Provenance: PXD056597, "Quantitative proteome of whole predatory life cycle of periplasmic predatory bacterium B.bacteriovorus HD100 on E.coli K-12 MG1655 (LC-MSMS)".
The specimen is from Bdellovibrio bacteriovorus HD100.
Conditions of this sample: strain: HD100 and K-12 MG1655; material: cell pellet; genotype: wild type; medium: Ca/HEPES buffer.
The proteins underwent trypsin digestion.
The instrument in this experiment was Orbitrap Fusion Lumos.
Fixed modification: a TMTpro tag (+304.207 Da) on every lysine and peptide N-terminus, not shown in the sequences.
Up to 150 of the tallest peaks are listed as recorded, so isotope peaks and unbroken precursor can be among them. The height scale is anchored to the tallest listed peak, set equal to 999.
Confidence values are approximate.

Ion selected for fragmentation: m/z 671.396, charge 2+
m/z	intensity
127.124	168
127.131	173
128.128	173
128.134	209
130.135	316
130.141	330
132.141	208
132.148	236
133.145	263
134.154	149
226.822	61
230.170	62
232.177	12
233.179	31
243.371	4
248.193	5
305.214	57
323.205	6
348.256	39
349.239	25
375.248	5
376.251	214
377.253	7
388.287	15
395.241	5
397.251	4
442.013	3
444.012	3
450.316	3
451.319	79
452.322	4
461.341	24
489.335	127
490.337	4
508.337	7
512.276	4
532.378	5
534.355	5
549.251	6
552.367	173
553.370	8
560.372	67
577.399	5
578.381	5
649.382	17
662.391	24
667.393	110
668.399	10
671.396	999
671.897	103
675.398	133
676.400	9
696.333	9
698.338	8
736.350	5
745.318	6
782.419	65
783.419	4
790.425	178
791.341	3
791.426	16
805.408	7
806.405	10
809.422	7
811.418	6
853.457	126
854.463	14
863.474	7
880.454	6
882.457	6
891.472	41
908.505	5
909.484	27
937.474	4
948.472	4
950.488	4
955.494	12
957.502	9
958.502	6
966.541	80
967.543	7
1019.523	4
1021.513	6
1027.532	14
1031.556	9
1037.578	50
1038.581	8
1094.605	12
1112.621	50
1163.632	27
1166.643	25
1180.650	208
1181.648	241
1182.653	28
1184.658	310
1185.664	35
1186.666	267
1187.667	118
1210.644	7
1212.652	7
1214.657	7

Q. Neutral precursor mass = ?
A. By the relation M = (m/z − 1.00728) × 2, M is 1340.777 Da.

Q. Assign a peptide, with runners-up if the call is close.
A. AIADDTK
Posterior probability: 0.99

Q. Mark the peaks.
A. 451.319 is y1+ | 552.367 is y2+ | 667.393 is y3+ | 782.419 is y4+ | 853.457 is y5+ | 966.541 is y6+ | 376.251 is b1+ | 489.335 is b2+ | 560.372 is b3+ | 675.398 is b4+ | 790.425 is b5+ | 891.472 is b6+ | 534.355 is y2-H2O+ | 649.382 is y3-H2O+ | 348.256 is a1+ | 461.341 is a2+ | 532.378 is a3+ | 863.474 is a6+ | 662.391 is prec-H2O++ | 671.396 is prec++ | 305.214 is whole tag | 127.124 is tag reporter | 127.131 is tag reporter | 128.128 is tag reporter | 128.134 is tag reporter | 130.135 is tag reporter | 130.141 is tag reporter | 132.141 is tag reporter | 132.148 is tag reporter | 133.145 is tag reporter | 134.154 is tag reporter | 377.253 is b1+ iso1 | 452.322 is y1+ iso1 | 490.337 is b2+ iso1 | 553.370 is y2+ iso1 | 668.399 is y3+ iso1 | 671.897 is prec++ iso1 | 676.400 is b4+ iso1 | 783.419 is y4+ iso1 | 791.426 is b5+ iso1 | 854.463 is y5+ iso1 | 967.543 is y6+ iso1

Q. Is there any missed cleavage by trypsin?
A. No missed sites.

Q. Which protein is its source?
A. ATP synthase subunit alpha (atpA, Q6MGM5), residues 482 to 488.

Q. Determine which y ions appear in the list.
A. y1, y2, y3, y4, y5 and y6.